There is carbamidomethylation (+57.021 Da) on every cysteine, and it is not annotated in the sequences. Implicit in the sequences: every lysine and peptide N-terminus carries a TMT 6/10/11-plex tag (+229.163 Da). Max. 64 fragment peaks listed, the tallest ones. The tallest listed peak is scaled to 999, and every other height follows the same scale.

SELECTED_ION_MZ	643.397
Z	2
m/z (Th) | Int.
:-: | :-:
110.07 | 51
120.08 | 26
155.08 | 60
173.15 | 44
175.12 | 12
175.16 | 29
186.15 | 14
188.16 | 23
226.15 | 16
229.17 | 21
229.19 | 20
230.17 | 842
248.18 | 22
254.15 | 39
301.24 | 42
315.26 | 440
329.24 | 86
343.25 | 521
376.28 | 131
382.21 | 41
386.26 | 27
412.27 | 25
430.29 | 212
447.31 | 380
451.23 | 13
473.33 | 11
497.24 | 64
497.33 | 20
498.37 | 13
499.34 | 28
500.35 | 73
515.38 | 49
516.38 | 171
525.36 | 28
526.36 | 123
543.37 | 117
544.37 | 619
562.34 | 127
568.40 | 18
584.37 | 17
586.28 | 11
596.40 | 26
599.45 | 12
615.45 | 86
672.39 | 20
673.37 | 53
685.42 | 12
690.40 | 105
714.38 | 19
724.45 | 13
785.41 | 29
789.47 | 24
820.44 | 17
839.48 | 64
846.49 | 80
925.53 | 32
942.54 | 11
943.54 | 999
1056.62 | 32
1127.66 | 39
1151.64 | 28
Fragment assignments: y1 (376.28), y2 (447.31), y3 (562.34), y4 (690.40), y5 (789.47), y6 (846.49), y7 (943.54), b1 (343.25), b3 (497.33), b4 (596.40), b5 (724.45), b6 (839.48), y2-17 (430.29), y4-18 (672.39), y4-17 (673.37), y7-18 (925.53), a1 (315.26), a4 (568.40), int PG (155.08), int PGV (254.15), int PGVQ (382.21), int PGVQD (497.24), intact tag (230.17)
Candidate peptides:
  IPGVQDAK [99%]
Monoisotopic mass: 1284.7807 Da
Backbone bonds with an ion: 7 of 7
Precursor neutral mass: 1284.779 Da
Order taken from the database: none

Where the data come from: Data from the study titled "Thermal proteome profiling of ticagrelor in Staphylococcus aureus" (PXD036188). Sample species: Staphylococcus aureus. Enzyme used for proteolysis: trypsin. These spectra were measured on Q Exactive.